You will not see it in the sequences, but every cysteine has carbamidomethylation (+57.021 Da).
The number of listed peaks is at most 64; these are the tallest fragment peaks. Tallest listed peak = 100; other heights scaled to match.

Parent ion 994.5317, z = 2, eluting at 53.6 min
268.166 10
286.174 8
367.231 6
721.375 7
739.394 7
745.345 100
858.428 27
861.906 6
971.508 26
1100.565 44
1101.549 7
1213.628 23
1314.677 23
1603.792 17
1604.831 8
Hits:
  LATVSTTTIELIPEGEGTR - 0.90
Mods: none; Calculated mass: 1987.0474 Da; Intensity explained: 89%; Cleavages seen: 8 of 18; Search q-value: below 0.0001; Protein: Activator of HSP90 ATPase (RAM_23885, A0A9R0NYZ1); Position in protein: 90-108; Measured neutral mass: 1987.049 Da; Order not shown by the fragments: L1-T3, S5-T7, P13-R19
Interpreted peaks: y7 745.345, y8 858.428, y9 971.508, y10 1100.565, y11 1213.628, y12 1314.677, y15 1603.792, b3 286.174, b3-H2O 268.166, b4-H2O 367.231

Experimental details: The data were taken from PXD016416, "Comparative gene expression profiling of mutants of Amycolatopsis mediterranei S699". Taxon: Amycolatopsis mediterranei S699. Recorded for this sample: material: cells. Digestion was done with trypsin. Run on Q Exactive.